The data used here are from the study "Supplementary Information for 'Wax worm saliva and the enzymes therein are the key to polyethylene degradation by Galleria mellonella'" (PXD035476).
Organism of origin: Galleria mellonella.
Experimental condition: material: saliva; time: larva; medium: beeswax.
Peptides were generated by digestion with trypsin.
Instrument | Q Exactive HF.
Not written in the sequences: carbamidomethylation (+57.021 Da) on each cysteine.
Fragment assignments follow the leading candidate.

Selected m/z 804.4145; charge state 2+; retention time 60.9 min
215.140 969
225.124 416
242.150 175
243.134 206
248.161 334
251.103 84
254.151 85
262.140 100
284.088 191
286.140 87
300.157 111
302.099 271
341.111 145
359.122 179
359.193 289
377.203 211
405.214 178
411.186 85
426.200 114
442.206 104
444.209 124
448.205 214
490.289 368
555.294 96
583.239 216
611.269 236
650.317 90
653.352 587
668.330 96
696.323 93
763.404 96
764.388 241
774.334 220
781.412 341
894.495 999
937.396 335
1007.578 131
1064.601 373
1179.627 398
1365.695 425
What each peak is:
248.161  y2
377.203  y3
490.289  y4
653.352  y5
781.412  y6
894.495  y7
1007.578  y8
1064.601  y9
1179.627  y10
1365.695  y12
243.134  b2
300.157  b3
359.193  y3-H2O
763.404  y6-H2O
764.388  y6-NH3
225.124  b2-H2O
411.186  b4-H2O
583.239  b6-H2O
696.323  b7-H2O
215.140  a2
242.150  int. LQ
284.088  int. GED-H2O
286.140  int. DGI
302.099  int. GED
359.122  int. GEDG
405.214  int. LQY
Top hit: ELGEDGILQYLETK (prob. 0.99)
Elemental formula: C71H114N16O26; Calculated mass: 1606.8090 Da; Share of listed intensity explained: 80%; Bond coverage: 11 of 13; Protein's organism: Galleria mellonella
Probable co-eluting peptide: NAQQLVLDYSDNIYYYGEDK [z=3] - y2 262.140, b4 442.206, y4 448.205, b5 555.294, y5 611.269, y6 774.334, y7 937.396